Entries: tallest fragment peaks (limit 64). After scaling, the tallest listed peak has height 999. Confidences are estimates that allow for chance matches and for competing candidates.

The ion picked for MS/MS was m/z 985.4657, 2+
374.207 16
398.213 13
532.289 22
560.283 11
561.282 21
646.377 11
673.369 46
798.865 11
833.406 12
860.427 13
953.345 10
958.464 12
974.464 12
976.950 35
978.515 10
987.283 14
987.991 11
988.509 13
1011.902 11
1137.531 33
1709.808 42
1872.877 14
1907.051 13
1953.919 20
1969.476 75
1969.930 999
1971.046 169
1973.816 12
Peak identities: 398.213: y3 +NHK; 561.282: y4 +Y; 860.427: y7 +GEI; 974.464: y8 +N; 1137.531: y9 +Y; 798.865: y12^2 +WLC(+57.02); 1709.808: y13 +L; 1872.877: y14 +Y; 374.207: b3 +PYL; 560.283: b4 +W; 673.369: b5 +L; 833.406: b6 +C(+57.02); 532.289: a4; 976.950: parent-17^2; 1969.930: parent
Peptide call: PYLWLC(+57.02)YNGEIYNHK (0.99)
Molecular formula: C93H128N22O24S | Theoretical neutral mass: 1968.9193 Da | Precursor error: -1.2 ppm | Share of listed intensity explained: 77% | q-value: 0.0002 | Source protein: Asparagine synthetase [glutamine-hydrolyzing] (Asns, Q61024) | Species: Mus musculus | Neutral mass: 1968.917 Da | Cleavage: one end was not made by the enzyme | Order not fixed by the main ion series: G9-I11, N13-K15

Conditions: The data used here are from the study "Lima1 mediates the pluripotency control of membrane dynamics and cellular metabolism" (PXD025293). This one is from Mus musculus. The sample: treatment: proximity-dependent biotinylation of Lima1 interactors; extract: anti-biotin antibody enrichment of biotinylated peptides. The proteins were cleaved with trypsin. For these measurements the instrument was timsTOF Pro. These are deconvoluted peaks, so an ion of higher charge, the precursor included, can appear at its 1+ m/z.